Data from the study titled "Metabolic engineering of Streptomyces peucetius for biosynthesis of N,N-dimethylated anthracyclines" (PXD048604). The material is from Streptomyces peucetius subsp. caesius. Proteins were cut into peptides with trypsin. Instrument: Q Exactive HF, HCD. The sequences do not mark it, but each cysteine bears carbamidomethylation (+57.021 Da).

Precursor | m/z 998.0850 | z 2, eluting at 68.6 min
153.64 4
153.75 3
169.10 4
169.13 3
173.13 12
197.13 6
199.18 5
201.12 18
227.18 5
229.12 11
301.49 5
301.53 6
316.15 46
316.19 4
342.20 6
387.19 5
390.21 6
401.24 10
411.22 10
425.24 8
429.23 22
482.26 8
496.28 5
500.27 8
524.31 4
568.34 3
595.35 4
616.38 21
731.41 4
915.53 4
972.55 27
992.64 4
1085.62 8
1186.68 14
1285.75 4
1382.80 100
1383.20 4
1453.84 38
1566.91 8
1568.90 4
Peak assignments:
ion	m/z
y4+	390.21
y6+	616.38
y7+	731.41
y9+	915.53
y10+	972.55
y11+	1085.62
y12+	1186.68
y13+	1285.75
y14+	1382.80
y15+	1453.84
y16+	1566.91
b2+	201.12
b3+	316.15
b4+	429.23
b4-H2O+	411.22
b5-H2O+	524.31
b6-H2O+	595.35
a2+	173.13
internal-AP	169.10
internal-PV-CO	169.13
internal-PV	197.13
internal-LI-CO	199.18
internal-LI	227.18
internal-DL	229.12
internal-DLI	342.20
Putative peptide: TVDLIAPVTIGALDLIASGR [very strong, 99%]
PTMs: none
Intensity explained: 83%
Bonds covered: 13 of 19
Precursor neutral mass: 1994.155 Da
Order not fixed by the main ion series: T1-V2, A12-L13, A17-R20